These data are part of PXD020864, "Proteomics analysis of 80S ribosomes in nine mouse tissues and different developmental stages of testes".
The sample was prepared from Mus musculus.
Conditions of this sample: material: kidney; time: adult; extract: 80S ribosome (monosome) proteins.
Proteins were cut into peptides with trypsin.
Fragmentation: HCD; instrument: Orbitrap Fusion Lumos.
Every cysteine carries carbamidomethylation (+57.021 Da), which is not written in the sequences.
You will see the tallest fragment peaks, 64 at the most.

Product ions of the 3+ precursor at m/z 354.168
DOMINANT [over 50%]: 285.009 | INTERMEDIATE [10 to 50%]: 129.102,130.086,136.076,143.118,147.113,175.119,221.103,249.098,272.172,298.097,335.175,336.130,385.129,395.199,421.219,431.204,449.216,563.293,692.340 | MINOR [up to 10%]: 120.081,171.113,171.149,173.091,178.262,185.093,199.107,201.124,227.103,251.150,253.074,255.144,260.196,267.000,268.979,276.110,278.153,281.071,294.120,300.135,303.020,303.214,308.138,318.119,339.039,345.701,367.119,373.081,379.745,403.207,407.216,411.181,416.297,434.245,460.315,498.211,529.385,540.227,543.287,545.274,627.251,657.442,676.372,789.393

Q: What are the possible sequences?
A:
1. SCHLEVGMK 99%

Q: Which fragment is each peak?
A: 147.113 -> y1, 129.102 -> y1-H2O, 130.086 -> y1-NH3, 335.175 -> y3, 385.129 -> b3, 563.293 -> y5, 434.245 -> y4, 278.153 -> y2, 627.251 -> b5, 498.211 -> b4, 367.119 -> b3-H2O, 545.274 -> y5-H2O, 676.372 -> y6, 407.216 -> y7^2, 411.181 -> internal CHL, 540.227 -> internal CHLE

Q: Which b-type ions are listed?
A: b3, b4 and b5.

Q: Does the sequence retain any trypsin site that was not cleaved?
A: The peptide contains none.